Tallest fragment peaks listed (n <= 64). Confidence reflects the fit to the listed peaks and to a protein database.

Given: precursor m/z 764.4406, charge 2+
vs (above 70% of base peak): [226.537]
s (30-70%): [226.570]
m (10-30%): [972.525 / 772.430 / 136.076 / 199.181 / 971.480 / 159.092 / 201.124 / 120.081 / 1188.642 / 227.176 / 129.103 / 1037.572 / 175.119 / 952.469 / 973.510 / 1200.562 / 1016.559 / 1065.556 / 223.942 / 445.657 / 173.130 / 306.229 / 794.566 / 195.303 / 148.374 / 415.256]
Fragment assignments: 175.119 = y1+ +R, 772.430 = y7+, 1188.642 = y11+, 227.176 = b2+ +LL, 199.181 = a2+
Call: LLLDTSILSPNVSR
Assignment confidence: 0.90
Modifications: none; Precursor mass error: -0.1 ppm; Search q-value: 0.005; Order not shown by the fragments: D4-I7, L8-S13

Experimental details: The sample is from Fomitopsis pinicola. Peptides were generated by digestion with trypsin. Instrument = Orbitrap Exploris 480.